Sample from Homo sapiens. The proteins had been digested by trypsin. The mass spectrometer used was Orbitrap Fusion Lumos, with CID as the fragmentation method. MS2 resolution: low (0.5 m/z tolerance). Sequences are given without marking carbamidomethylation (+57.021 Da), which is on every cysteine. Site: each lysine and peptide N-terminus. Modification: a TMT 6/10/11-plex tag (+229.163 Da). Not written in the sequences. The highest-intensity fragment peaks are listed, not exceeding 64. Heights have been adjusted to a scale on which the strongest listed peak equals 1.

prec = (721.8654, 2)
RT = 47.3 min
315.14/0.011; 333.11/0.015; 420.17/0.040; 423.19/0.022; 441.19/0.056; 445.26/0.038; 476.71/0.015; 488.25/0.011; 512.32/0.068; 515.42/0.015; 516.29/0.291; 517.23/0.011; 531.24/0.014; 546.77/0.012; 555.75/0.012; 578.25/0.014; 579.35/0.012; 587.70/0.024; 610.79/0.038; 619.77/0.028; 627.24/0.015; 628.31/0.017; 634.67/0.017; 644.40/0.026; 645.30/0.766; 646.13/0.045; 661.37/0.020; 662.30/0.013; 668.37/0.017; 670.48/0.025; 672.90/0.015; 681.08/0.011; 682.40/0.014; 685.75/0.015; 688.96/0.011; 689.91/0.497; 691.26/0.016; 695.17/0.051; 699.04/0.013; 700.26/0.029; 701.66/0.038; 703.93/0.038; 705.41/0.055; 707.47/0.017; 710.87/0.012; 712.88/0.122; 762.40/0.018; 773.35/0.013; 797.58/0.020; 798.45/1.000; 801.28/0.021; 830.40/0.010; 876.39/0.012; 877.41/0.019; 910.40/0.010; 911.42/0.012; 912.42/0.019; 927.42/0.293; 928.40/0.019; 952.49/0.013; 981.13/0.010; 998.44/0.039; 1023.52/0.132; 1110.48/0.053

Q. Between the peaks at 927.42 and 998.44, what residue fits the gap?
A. It works out to 71.02, which fits alanine (A) (residue mass 71.04).

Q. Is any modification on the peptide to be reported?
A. None to report.

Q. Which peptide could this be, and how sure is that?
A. SQAPGQPGASQW (99%)

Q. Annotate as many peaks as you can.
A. 420.17 = y3, 445.26 = b2, 516.29 = b3, 517.23 = b3+i, 645.30 = y6, 646.13 = y6+i, 670.48 = b5, 712.88 = precursor-18^2, 798.45 = b6, 927.42 = y9, 928.40 = y9+i, 998.44 = y10, 1023.52 = b9, 1110.48 = b10

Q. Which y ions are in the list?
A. y3, y6, y9 and y10.

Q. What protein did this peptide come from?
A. DAZ-associated protein 1 (DAZAP1, Q96EP5), residues 195 to 206.

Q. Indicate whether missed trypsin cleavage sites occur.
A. No missed cleavages.